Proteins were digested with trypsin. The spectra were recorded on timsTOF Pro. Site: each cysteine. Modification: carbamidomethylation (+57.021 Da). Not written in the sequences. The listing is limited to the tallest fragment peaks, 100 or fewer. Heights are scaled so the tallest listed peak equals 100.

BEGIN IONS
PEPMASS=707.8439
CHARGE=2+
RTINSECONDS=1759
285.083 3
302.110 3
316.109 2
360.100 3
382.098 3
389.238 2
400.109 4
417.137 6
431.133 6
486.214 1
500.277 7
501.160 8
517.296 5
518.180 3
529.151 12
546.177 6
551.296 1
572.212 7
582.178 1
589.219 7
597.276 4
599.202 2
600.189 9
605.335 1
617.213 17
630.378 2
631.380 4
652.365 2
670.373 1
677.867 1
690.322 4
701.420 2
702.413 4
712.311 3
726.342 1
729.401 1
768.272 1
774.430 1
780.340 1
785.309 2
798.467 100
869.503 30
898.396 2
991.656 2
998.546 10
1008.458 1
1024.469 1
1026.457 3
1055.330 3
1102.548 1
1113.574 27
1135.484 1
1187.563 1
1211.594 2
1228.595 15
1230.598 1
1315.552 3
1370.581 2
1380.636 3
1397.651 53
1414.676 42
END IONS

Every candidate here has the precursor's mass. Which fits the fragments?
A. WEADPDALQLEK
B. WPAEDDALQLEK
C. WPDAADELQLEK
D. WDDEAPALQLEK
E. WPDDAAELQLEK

D. Ion types: b and y; matched: 8 for A, 8 for B, 7 for C, 16 for D and 7 for E.

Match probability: 99%
Ions assigned:
- b2, 302.110
- int DDE, 360.100
- y3, 389.238
- b3, 417.137
- y4-NH3, 500.277
- y4, 517.296
- b4, 546.177
- a5, 589.219
- b5-H2O, 599.202
- b5, 617.213
- y5, 630.378
- int PALQLE, 652.365
- y6, 701.420
- b7, 785.309
- y7, 798.467
- y8, 869.503
- b8, 898.396
- y9, 998.546
- b9, 1026.457
- y10, 1113.574
- y11, 1228.595
- parent, 1414.676